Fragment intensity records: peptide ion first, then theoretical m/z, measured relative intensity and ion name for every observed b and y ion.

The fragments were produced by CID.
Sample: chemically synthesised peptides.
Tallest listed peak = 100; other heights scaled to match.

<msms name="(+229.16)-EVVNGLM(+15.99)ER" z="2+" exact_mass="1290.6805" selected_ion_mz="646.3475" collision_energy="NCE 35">
<mz_values>1117.576 988.534 933.482 841.498 834.414 735.345 728.414 671.393 621.302 564.281 557.350 458.281 451.197 368.176 359.213 304.162</mz_values>
<intensity_values>64 28 67 83 49 39 40 58 31 7 89 75 7 3 100 11</intensity_values>
<label>"b8+" "b7+" "y8+" "b6+" "y7+" "y6+" "b5+" "b4+" "y5+" "y4+" "b3+" "b2+" "y3+" "y6++" "b1+" "y2+"</label>
</msms>

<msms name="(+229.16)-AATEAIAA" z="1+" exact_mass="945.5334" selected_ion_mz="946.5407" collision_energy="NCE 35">
<mz_values>857.493 786.456 673.372 602.335 473.292 372.244 301.207</mz_values>
<intensity_values>63 100 68 24 6 5 2</intensity_values>
<label>"b7+" "b6+" "b5+" "b4+" "b3+" "b2+" "b1+"</label>
</msms>

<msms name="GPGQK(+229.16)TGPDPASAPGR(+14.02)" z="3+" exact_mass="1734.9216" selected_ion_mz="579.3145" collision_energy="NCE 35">
<mz_values>1067.568 1039.517 938.469 881.448 855.489 798.467 791.431 784.395 774.404 762.920 745.894 698.891 697.419 669.368 661.849 618.333 572.315 534.288 520.262 501.278 476.774 469.738 441.227 428.248 414.246 399.737 392.701 349.213 343.209 340.162 335.188 286.661 246.156 212.103 189.135</mz_values>
<intensity_values>3 2 7 13 10 3 11 4 8 2 12 11 11 82 2 4 8 100 10 17 4 7 7 5 3 7 1 4 6 9 9 3 1 1 5</intensity_values>
<label>"b9+" "y11+" "y10+" "y9+" "b7+" "b6+" "y14++" "y8+" "b15++" "y13++" "b14++" "y12++" "b5+" "y7+" "b12++" "b11++" "y6+" "b9++" "y11++" "y5+" "b8++" "y10++" "y9++" "b7++" "y4+" "b6++" "y8++" "b5++" "y3+" "b4+" "y7++" "y6++" "y2+" "b3+" "y1+"</label>
</msms>

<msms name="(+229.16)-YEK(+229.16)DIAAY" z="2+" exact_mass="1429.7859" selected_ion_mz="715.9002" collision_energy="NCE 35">
<mz_values>1178.682 1107.645 1038.567 994.561 909.524 625.363 589.845 554.326 522.276 497.784 393.234</mz_values>
<intensity_values>1 1 4 2 6 64 63 27 5 100 2</intensity_values>
<label>"b6+" "b5+" "y7+" "b4+" "y6+" "b7++" "b6++" "b5++" "b2+" "b4++" "b1+"</label>
</msms>

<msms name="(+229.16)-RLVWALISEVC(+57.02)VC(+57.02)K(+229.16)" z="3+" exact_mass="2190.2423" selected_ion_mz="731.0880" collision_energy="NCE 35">
<mz_values>1556.882 1396.851 1297.783 1223.633 1168.740 1110.548 1081.708 1023.516 968.624 908.494 894.474 855.540 846.954 828.479 797.420 795.405 784.503 778.945 704.380 698.929 668.862 649.395 635.375 612.320 598.424 584.874 555.778 541.358 536.306 484.816 447.741 428.274 398.206 392.755 376.276</mz_values>
<intensity_values>2 5 8 3 3 18 11 6 16 21 32 5 5 47 6 77 8 73 5 100 5 64 47 2 5 18 2 34 77 31 3 10 8 3 53</intensity_values>
<label>"b11+" "b10+" "b9+" "y8+" "b8+" "y7+" "b7+" "y6+" "b6+" "b13++" "y5+" "b5+" "y12++" "b12++" "y11++" "y4+" "b4+" "b11++" "y10++" "b10++" "y9++" "b9++" "y3+" "y8++" "b3+" "b8++" "y7++" "b7++" "y2+" "b6++" "y5++" "b5++" "y4++" "b4++" "y1+"</label>
</msms>

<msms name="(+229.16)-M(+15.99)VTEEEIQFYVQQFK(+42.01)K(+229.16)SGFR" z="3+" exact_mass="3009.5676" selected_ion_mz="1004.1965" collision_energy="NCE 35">
<mz_values>1934.049 1742.851 1658.922 1614.792 1515.724 1495.858 1418.735 1396.790 1352.661 1345.201 1317.692 1273.174 1268.731 1217.634 1205.592 1153.113 1140.673 1094.545 1088.591 1077.534 1024.070 993.604 967.528 964.449 903.499 835.407 829.964 823.499 748.433 706.364 698.899 634.869 577.322 570.840 497.306 476.274 466.241 412.253 379.209 377.206 322.187</mz_values>
<intensity_values>3 5 4 7 2 6 12 100 13 6 27 28 93 22 5 76 7 13 29 4 34 14 39 42 28 25 49 19 18 38 11 13 3 13 7 7 15 8 1 16 6</intensity_values>
<label>"y13+" "b12+" "y11+" "b11+" "b10+" "y10+" "b19++" "y9+" "b9+" "b18++" "y19++" "b16++" "y8+" "y17++" "b8+" "y16++" "y7+" "b15++" "y15++" "b7+" "y14++" "y6+" "y13++" "b6+" "y12++" "b5+" "y11++" "y5+" "y10++" "b4+" "y9++" "y8++" "b3+" "y7++" "y6++" "b2+" "y4+" "y5++" "y3+" "b1+" "y2+"</label>
</msms>

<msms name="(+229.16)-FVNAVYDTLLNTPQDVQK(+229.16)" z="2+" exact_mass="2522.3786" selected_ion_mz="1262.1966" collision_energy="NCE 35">
<mz_values>1934.043 1920.990 1863.006 1805.964 1763.938 1600.874 1580.852 1485.847 1479.804 1384.800 1365.762 1271.716 1158.632 1139.593 1044.589 1038.546 943.541 923.519 846.488 760.456 743.427 718.430 661.387 603.403 590.350 504.334 476.307 377.239 376.276</mz_values>
<intensity_values>4 10 8 2 26 18 25 48 32 14 43 18 51 31 38 88 100 26 3 51 2 10 39 40 22 12 10 6 7</intensity_values>
<label>"y15+" "b15+" "y14+" "b14+" "y13+" "y12+" "b12+" "y11+" "b11+" "y10+" "b10+" "y9+" "y8+" "b8+" "y7+" "b7+" "y6+" "b6+" "y5+" "b5+" "y11++" "y4+" "b4+" "y3+" "b3+" "y2+" "b2+" "b1+" "y1+"</label>
</msms>

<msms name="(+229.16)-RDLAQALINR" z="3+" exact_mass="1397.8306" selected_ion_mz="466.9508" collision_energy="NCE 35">
<mz_values>997.599 898.547 884.515 813.478 785.463 714.426 685.419 614.382 612.867 586.367 555.845 515.330 501.298 499.303 449.777 442.761 407.243 402.246 393.235 386.271 357.716 343.213 307.695 293.687 289.162 258.169 251.153 201.627 193.639 175.119</mz_values>
<intensity_values>4 13 4 4 7 13 7 11 100 44 49 31 4 73 29 47 47 36 13 4 2 20 11 22 9 7 44 2 9 38</intensity_values>
<label>"b7+" "y8+" "b6+" "b5+" "y7+" "y6+" "b4+" "b3+" "b9++" "y5+" "b8++" "y4+" "b2+" "b7++" "y8++" "b6++" "b5++" "y3+" "y7++" "b1+" "y6++" "b4++" "b3++" "y5++" "y2+" "y4++" "b2++" "y3++" "b1++" "y1+"</label>
</msms>

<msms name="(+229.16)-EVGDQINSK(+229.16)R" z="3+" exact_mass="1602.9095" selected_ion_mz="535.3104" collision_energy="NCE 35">
<mz_values>871.472 758.388 715.406 630.330 623.359 573.825 515.303 487.801 458.281 423.772 367.230 359.213 310.208 175.119</mz_values>
<intensity_values>1 7 12 48 10 3 4 100 4 1 1 7 3 2</intensity_values>
<label>"b6+" "b5+" "b9++" "b4+" "y9++" "y8++" "b3+" "y6++" "b2+" "y5++" "y4++" "b1+" "y3++" "y1+"</label>
</msms>

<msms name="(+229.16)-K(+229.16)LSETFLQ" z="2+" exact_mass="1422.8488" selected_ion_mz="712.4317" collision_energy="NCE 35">
<mz_values>1277.787 1164.703 1017.634 916.587 700.512 639.397 587.428 582.855 509.321 458.797 260.160</mz_values>
<intensity_values>1 2 3 5 1 100 5 15 9 5 2</intensity_values>
<label>"b7+" "b6+" "b5+" "b4+" "b2+" "b7++" "b1+" "b6++" "b5++" "b4++" "y2+"</label>
</msms>